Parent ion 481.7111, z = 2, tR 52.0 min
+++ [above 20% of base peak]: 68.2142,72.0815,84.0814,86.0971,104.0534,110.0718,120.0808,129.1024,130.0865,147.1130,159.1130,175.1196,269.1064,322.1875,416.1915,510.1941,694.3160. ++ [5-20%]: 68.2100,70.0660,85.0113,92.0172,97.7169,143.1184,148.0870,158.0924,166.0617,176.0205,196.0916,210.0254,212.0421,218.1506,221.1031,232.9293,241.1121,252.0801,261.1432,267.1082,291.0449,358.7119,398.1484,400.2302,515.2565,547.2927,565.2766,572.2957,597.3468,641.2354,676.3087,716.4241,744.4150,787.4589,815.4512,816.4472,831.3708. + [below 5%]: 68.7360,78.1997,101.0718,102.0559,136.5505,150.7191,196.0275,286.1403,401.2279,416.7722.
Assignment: MHEQDFR
Chance of being right: 99%
Mods: none | Formula: C40H59N13O13S | Monoisotopic mass: 961.4076 Da | Mass error: +0.0 ppm | Share of listed intensity explained: 46% | Backbone bonds with an ion: 5 of 6 | Observed mass: 961.408 Da | Residues the ladder does not order: Q4-D5
Ions assigned: y1 (175.1196); y2 (322.1875); y4 (565.2766); y5 (694.3160); y6 (831.3708); y6++ (416.1915); b2 (269.1064); b3 (398.1484); b5 (641.2354); y1-NH3 (158.0924); y5-H2O (676.3087); a2 (241.1121); int(HE) (267.1082); int(HEQD) (510.1941); Q immonium (101.0718); E immonium (102.0559); M immonium (104.0534); H immonium (110.0718); F immonium (120.0808)

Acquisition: The biological material was derived from Staphylococcus aureus. The sample: material: cytoplasmic proteins; method: label-free nanoLC-MS/MS. Cleavage enzyme: trypsin.